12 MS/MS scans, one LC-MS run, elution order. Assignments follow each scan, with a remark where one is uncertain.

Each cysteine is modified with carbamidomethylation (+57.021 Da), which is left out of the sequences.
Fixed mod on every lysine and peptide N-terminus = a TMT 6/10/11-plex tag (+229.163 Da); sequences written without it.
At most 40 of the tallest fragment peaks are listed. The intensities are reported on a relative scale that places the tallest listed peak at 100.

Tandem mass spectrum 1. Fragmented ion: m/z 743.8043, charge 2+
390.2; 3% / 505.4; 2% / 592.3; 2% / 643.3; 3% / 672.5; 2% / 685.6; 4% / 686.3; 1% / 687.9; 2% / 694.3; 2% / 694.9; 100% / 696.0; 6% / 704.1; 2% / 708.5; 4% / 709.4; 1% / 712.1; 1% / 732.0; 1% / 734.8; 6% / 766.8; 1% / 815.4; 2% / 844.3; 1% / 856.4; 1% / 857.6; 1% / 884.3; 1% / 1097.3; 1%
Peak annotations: 390.2 [y3], 643.3 [b5], 694.9 [prec-H3PO4++], 734.8 [prec-H2O++], 815.4 [b7]
Plausible peptides: {"PGSGDGDS(ph)DQSR": 0.60, "something else": 0.40}

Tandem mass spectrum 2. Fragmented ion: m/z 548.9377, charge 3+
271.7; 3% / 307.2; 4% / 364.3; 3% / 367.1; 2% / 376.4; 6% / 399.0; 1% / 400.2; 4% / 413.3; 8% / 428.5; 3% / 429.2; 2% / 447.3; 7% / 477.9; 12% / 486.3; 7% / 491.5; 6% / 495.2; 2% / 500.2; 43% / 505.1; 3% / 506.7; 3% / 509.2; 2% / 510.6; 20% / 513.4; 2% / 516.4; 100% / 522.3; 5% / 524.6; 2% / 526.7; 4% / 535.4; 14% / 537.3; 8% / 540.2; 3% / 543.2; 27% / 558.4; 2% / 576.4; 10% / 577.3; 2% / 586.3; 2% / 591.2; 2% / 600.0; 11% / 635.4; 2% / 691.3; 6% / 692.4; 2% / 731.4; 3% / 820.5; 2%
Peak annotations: 271.7 [b3-H3PO4++], 307.2 [b4-H3PO4++], 364.3 [b5-H3PO4++], 376.4 [y1], 413.3 [b5++], 447.3 [y2], 477.9 [b6++], 486.3 [b7-H3PO4++], 516.4 [prec-H3PO4+++], 535.4 [b7++], 543.2 [prec-H2O+++], 576.4 [y3], 577.3 [y3 iso1], 600.0 [b8++], 635.4 [b9++], 691.3 [y4], 692.4 [y4 iso1], 820.5 [y5]
Plausible peptides: {"RS(ph)SANEDEAK": 0.80, "RSS(ph)ANEDEAK": 0.20}

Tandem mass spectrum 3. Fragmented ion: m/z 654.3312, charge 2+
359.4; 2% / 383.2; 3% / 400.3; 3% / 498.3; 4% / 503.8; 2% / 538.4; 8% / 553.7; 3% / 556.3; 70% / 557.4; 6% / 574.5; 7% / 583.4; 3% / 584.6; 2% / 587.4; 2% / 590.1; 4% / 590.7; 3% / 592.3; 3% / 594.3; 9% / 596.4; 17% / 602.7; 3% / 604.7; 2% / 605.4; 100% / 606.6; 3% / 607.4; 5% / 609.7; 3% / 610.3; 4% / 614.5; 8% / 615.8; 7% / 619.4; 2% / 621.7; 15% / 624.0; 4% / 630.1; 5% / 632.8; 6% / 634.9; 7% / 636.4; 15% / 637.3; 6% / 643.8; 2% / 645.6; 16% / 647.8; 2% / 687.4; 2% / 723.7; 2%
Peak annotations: 400.3 [b2], 556.3 [b4-H2O], 557.4 [b4-H2O iso1], 574.5 [b4], 605.4 [prec-H3PO4++], 636.4 [y6-H3PO4], 645.6 [prec-H2O++]
Plausible peptides: {"AVSSPPTS(ph)PR": 0.50, "AVSS(ph)PPTSPR": 0.20, "AVSSPPT(ph)SPR": 0.20}

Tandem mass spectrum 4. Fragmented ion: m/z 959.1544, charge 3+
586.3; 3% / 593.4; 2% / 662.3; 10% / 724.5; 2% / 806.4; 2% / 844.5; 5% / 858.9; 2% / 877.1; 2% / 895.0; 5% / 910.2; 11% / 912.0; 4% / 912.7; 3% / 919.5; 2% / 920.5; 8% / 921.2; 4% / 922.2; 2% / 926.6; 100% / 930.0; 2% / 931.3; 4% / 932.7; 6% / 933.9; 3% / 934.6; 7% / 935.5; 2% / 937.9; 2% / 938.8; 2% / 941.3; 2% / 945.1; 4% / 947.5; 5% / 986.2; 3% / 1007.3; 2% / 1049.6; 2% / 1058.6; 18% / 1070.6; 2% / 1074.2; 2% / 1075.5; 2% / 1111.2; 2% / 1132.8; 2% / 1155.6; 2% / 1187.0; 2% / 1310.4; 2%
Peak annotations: 662.3 [b4-H3PO4], 926.6 [prec-H3PO4+++], 1058.6 [y19++ or b19-H2O++], 1070.6 [y8]
Plausible peptides: {"SLYS(ph)PTETPSGSSTTPSSGRPLK": 0.70, "something else": 0.30}

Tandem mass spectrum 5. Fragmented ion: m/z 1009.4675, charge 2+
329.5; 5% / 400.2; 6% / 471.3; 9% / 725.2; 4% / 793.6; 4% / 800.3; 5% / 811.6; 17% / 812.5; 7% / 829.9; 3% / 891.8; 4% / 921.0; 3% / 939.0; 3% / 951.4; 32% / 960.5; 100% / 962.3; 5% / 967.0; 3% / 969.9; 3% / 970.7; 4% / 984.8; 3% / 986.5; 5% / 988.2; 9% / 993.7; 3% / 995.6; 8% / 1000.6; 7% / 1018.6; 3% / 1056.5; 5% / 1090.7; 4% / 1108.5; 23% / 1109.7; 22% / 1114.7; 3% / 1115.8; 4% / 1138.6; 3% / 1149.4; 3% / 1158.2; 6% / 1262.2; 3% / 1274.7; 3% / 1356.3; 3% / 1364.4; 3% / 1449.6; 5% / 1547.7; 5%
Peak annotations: 400.2 [b2], 471.3 [b3], 811.6 [b7-H3PO4], 812.5 [b7-H3PO4 iso1], 995.6 [b9-H3PO4], 1090.7 [y9-H2O], 1108.5 [y9], 1449.6 [y12]
Plausible peptides: {"VAAPSSS(ph)PSAEAEYWR isolated at M+1": 0.45, "VAAPSSSPS(ph)AEAEYWR isolated at M+1": 0.30, "VAAPS(ph)SSPSAEAEYWR isolated at M+1": 0.05, "VAAPSS(ph)SPSAEAEYWR isolated at M+1": 0.05}

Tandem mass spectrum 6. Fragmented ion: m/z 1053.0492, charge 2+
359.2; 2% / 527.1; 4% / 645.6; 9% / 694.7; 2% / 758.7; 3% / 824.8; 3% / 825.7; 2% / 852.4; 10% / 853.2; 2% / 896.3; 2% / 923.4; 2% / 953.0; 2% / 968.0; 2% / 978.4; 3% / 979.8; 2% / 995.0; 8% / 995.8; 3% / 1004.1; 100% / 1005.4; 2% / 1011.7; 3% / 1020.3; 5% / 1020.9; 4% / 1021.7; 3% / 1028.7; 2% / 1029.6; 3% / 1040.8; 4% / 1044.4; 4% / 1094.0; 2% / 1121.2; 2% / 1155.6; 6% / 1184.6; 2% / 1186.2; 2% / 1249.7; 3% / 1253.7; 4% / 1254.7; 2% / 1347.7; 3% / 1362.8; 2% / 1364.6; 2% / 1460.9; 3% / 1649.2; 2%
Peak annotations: 359.2 [b1], 527.1 [b3], 645.6 [y4], 758.7 [y5], 852.4 [b6], 978.4 [b8-H3PO4], 1004.1 [prec-H3PO4++], 1011.7 [y8-H2O], 1029.6 [y8], 1155.6 [y10-H3PO4], 1249.7 [b11-H3PO4], 1253.7 [y10], 1254.7 [y10 iso1], 1347.7 [b11], 1362.8 [b12-H3PO4], 1460.9 [b12], 1649.2 [y15-H3PO4]
Plausible peptides: {"EPAPLN(deam)GS(ph)AAELPATK": 0.40, "something else": 0.60}

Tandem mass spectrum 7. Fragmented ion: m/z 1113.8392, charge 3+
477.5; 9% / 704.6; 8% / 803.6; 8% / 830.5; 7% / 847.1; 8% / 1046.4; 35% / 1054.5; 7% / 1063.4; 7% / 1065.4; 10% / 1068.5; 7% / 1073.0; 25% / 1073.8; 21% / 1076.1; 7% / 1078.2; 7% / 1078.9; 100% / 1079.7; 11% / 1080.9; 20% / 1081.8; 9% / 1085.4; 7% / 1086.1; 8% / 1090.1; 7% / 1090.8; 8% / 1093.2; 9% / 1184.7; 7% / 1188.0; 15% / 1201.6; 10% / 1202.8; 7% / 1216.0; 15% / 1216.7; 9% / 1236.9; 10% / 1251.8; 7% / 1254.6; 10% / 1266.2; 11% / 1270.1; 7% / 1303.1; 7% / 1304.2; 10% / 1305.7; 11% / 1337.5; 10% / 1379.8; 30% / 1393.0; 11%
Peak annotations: 1216.0 [b19-H2O++ or b19-NH3++]
Plausible peptides: {"SCNTENCPHGSALTFREEQCAAYNHR isolated at M+1": 0.55, "CASESSICSSNSPLCDSSFSTPKCGR": 0.10, "something else": 0.35}

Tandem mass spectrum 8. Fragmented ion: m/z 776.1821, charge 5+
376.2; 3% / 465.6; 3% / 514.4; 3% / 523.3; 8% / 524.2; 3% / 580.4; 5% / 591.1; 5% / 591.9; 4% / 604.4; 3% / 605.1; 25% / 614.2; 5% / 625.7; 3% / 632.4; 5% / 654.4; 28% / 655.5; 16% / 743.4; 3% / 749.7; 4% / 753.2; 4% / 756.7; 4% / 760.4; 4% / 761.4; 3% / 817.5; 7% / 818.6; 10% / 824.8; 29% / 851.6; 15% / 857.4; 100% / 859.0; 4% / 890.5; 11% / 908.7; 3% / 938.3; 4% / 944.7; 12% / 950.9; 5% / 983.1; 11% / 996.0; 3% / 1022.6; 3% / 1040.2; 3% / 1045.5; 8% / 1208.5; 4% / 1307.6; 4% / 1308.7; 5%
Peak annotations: 376.2 [y1], 523.3 [y2], 524.2 [y2 iso1], 580.4 [y3], 605.1 [b9++], 632.4 [b4], 654.4 [b10++], 743.4 [b5-NH3], 760.4 [b5], 817.5 [b6], 824.8 [y18+++ or y19-H3PO4+++], 857.4 [y19+++], 890.5 [y20+++], 908.7 [b16-H3PO4++], 944.7 [y21+++], 983.1 [y22+++], 1040.2 [y15-H3PO4++], 1045.5 [b8], 1208.5 [b9], 1307.6 [b10]
Plausible peptides: {"TEATQGLDYVPS(ph)AGTIS(ph)PTSSLEEDKGFK isolated at M+1": 0.20, "TEATQGLDYVPSAGTIS(ph)PTS(ph)SLEEDKGFK isolated at M+1": 0.15, "TEATQGLDYVPSAGTIS(ph)PTSS(ph)LEEDKGFK isolated at M+1": 0.10, "TEATQGLDYVPS(ph)AGTISPTS(ph)SLEEDKGFK isolated at M+1": 0.10, "something else": 0.45}

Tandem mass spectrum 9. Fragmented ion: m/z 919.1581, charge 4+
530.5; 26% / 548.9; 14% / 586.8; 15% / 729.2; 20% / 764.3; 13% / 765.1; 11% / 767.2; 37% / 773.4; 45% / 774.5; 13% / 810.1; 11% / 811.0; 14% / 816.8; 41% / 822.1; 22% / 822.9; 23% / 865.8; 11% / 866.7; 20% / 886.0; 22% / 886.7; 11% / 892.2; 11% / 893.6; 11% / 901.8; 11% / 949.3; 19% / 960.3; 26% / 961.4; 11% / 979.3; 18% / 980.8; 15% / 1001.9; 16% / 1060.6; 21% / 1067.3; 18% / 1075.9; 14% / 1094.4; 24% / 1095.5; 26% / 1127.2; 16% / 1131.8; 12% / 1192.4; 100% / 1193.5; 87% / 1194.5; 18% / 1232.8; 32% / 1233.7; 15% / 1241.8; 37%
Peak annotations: 773.4 [b14++], 865.8 [b16++], 960.3 [b8 or b18++], 1075.9 [b20++], 1094.4 [y10-H3PO4], 1095.5 [y9], 1192.4 [y10], 1193.5 [y10 iso1], 1232.8 [b23-H2O++], 1241.8 [b23++]
Plausible peptides: {"PAGGDFGEVLNSTANATSTMTTEPPPEQMTES(ph)P": 0.50, "PAGGDFGEVLNSTANATSTMTTEPPPEQMT(ph)ESP": 0.05, "something else": 0.45}

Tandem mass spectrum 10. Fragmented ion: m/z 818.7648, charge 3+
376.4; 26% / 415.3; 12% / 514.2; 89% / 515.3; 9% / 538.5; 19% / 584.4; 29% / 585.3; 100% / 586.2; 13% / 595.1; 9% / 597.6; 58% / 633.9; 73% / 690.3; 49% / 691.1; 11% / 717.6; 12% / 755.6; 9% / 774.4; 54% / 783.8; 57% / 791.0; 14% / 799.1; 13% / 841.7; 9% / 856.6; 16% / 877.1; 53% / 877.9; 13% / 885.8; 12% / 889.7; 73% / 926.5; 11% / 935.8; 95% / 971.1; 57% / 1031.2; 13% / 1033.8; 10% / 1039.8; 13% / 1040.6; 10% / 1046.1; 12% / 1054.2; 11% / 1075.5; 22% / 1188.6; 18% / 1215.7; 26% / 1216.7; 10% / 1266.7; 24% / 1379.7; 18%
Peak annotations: 376.4 [y1], 538.5 [y7++], 584.4 [b9++], 585.3 [b10-H3PO4++], 595.1 [y8++], 633.9 [b10++], 690.3 [b11++], 774.4 [y5], 783.8 [b12++], 889.7 [b14++ or y6], 1031.2 [b17-H2O++], 1054.2 [b8], 1075.5 [y7], 1188.6 [y8], 1266.7 [b10], 1379.7 [b11]
Plausible peptides: {"ISVGS(ph)DADLVIWDPDSVK": 0.70, "IS(ph)VGSDADLVIWDPDSVK": 0.20}

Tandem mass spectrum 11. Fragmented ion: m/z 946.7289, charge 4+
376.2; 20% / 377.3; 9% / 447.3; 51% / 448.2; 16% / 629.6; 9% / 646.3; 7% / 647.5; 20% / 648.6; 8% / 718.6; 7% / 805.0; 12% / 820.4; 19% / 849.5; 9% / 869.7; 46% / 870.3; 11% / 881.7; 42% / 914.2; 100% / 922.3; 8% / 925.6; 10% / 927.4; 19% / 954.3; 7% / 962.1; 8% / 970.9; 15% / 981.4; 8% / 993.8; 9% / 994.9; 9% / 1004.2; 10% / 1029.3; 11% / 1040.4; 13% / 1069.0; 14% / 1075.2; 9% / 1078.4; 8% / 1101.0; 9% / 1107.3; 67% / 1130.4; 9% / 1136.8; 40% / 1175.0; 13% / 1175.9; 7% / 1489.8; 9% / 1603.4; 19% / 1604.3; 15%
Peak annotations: 376.2 [y1], 447.3 [y2], 448.2 [y2 iso1], 647.5 [y4], 648.6 [y4 iso1], 718.6 [y5], 849.5 [b6-H2O], 869.7 [b14++], 922.3 [y16++], 954.3 [b7], 970.9 [b16++], 1175.0 [b20++]
Plausible peptides: {"HLSNVSSTGS(ph)IDMVDSPQLATLADEVSASLAK isolated at M+2": 0.20, "HLSNVSSTGSIDMVDS(ph)PQLATLADEVSASLAK isolated at M+2": 0.15, "HLSNVSS(ph)TGSIDMVDSPQLATLADEVSASLAK isolated at M+2": 0.15, "HLSNVSST(ph)GSIDMVDSPQLATLADEVSASLAK isolated at M+2": 0.10, "something else": 0.40}

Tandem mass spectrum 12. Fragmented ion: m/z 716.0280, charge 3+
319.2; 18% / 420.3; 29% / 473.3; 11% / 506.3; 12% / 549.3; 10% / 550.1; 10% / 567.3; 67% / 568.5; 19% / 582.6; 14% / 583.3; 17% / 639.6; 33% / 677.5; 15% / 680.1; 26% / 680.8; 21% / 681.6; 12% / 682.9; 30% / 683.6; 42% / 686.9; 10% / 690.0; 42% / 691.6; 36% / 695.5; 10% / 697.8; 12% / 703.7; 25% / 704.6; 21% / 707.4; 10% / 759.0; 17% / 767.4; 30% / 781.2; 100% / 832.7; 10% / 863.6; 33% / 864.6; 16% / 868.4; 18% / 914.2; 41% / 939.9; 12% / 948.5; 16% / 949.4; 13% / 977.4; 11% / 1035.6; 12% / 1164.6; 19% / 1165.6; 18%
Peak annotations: 319.2 [y3], 420.3 [y4], 549.3 [y5-H2O], 567.3 [y5], 568.5 [y5 iso1], 583.3 [b8++], 639.6 [b9++], 690.0 [b10++], 695.5 [b5-H3PO4], 767.4 [y7], 781.2 [b12-H2O++], 863.6 [b13++], 868.4 [y8], 914.2 [b14++], 948.5 [b15-H2O++], 1035.6 [b7], 1164.6 [b8]
Plausible peptides: {"TPTS(ph)PLEELTSLFTSGR isolated at M+1": 0.70, "T(ph)PTSPLEELTSLFTSGR isolated at M+1": 0.20, "TPT(ph)SPLEELTSLFTSGR isolated at M+1": 0.10}

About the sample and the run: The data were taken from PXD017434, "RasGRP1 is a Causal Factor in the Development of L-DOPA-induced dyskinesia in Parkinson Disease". Organism(s): Mus musculus. Sample conditions: material: striatum; treatment: L-DOPA; extract: phosphopeptide enrichment (Fe-NTA). Enzyme: trypsin. The measurements used Orbitrap Fusion as the mass spectrometer and CID for fragmentation. MS2 resolution: low (0.5 m/z tolerance).